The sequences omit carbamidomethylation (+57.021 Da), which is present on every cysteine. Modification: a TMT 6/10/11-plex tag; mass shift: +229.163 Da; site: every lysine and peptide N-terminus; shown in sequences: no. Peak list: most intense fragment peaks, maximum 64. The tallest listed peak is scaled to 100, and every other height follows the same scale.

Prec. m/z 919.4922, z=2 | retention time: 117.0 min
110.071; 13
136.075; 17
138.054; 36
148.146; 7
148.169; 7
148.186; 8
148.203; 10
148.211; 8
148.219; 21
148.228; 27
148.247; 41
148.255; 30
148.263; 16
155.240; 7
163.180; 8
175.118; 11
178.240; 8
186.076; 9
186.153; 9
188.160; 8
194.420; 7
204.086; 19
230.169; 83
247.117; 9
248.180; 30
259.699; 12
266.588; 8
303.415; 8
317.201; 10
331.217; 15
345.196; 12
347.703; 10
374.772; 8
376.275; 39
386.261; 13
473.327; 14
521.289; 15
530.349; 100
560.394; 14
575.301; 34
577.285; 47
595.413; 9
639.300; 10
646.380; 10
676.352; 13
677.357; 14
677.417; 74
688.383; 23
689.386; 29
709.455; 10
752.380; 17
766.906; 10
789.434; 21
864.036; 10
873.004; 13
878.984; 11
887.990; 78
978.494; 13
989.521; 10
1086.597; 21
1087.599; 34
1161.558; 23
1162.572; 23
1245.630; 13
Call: TMDVIAEGDPGFK
Estimated confidence: 0.99
Calculated mass: 1836.9697 Da
Backbone bonds with an ion: 8 of 12
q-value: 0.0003
Protein: Family with sequence similarity 114 member A2 (FAM114A2, A0ABI7X1I5)
Protein positions: 259-271
Precursor neutral mass: 1836.970 Da
Stretches of unproven order: M2-D3, G8-D9, P10-F12
Annotation:
230.17: cleaved tag
331.22: b1+
376.28: y1+
577.29: b3+
676.35: b4+
677.42: y4+
789.43: b5+
978.49: y7+
989.52: b7+
1161.56: b9+

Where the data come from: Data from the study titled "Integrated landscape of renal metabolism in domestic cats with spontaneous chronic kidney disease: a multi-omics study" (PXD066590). Origin (species): Felis catus. Experimental condition: material: kidney cortex. The peptides result from digestion with trypsin. Instrument: Orbitrap Fusion Lumos.